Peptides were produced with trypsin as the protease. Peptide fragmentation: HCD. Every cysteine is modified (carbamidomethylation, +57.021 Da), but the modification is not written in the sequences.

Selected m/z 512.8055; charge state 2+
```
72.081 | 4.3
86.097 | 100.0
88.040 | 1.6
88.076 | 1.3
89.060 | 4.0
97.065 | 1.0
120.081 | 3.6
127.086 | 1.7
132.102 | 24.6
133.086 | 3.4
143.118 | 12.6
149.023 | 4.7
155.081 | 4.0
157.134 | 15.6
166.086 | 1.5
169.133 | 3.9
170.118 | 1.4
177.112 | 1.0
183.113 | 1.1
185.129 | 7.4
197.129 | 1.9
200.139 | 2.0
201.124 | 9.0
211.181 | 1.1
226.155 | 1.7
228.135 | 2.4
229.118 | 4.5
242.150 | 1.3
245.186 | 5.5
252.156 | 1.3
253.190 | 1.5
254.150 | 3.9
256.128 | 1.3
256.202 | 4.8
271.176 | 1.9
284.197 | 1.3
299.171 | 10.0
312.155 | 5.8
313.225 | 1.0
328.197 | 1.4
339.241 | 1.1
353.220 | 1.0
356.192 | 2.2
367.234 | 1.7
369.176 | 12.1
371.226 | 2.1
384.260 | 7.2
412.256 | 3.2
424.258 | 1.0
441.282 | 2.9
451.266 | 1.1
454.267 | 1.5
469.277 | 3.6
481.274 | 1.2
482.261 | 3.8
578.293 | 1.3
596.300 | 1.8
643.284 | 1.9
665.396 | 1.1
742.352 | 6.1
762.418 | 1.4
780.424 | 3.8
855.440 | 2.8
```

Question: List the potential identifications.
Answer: ALGGIGPVDLL (prob. 99%)

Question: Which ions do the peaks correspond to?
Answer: 132.10 is y1, 245.19 is y2, 185.13 is b2, 242.15 is b3, 299.17 is b4, 412.26 is b5, 469.28 is b6, 665.40 is b8, 780.42 is b9, 451.27 is b6-H2O, 762.42 is b9-H2O, 157.13 is a2, 271.18 is a4, 384.26 is a5, 441.28 is a6, 127.09 is int. GP-CO, 155.08 is int. GP, 169.13 is int. PV-CO, 197.13 is int. PV, 201.12 is int. DL-CO, 228.14 is int. LGG, 229.12 is int. DL, 254.15 is int. GPV, 312.16 is int. PVD, 367.23 is int. IGPV, 369.18 is int. GPVD, 72.08 is immonium V, 86.10 is immonium L/I, 88.04 is immonium D

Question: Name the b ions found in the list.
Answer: b2, b3, b4, b5, b6, b8 and b9.